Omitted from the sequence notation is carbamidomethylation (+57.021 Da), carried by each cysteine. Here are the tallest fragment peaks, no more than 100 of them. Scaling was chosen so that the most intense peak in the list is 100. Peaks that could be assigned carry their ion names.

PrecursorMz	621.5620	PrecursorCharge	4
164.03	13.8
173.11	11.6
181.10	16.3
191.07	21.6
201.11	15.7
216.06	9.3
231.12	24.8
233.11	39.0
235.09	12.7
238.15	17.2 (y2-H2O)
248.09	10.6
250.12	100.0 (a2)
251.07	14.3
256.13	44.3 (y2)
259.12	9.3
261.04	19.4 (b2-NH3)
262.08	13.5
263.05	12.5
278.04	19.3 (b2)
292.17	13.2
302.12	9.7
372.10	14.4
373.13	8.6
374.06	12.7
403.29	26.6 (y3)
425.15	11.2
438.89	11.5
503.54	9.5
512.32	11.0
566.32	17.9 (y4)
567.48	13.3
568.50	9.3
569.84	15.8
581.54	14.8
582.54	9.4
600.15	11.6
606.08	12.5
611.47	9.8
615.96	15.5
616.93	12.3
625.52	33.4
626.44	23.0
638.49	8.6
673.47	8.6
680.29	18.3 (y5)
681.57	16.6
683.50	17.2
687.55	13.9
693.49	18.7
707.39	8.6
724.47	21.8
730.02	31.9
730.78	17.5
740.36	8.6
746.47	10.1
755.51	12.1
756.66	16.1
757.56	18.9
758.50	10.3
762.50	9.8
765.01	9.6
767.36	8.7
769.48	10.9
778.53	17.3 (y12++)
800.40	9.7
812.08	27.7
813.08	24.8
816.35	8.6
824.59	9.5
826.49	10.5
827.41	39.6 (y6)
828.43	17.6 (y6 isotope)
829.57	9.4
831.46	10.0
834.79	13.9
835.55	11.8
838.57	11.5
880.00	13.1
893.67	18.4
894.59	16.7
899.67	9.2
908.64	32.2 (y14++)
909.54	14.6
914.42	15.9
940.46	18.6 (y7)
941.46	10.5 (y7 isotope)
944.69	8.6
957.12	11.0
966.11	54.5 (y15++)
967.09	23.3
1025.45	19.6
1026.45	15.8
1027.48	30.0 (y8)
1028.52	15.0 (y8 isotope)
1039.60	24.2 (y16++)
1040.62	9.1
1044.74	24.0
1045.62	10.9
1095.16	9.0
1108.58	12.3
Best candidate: NYQFDFLR[Label:13C(6)15N(4)]PQHSLFNYFTK[Label:13C(6)15N(2)], probability 0.99
Modifications: a heavy SILAC label on R8 and a heavy SILAC label on K19 | Precursor error: +0.0 ppm | Explained intensity: 31% | Bond coverage: 12 of 18 | Protein match: Splicing factor 3A subunit 1 (SF3A1, Q15459) | Protein's organism: Homo sapiens | Precursor neutral mass: 2482.219 Da | Order not shown by the fragments: N1-Y2, F6-L7, R8-H11, T18-K19

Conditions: The analysed material came from Homo sapiens. Recorded on Orbitrap Fusion. Fragment masses are of low resolution, good to about 0.5 m/z.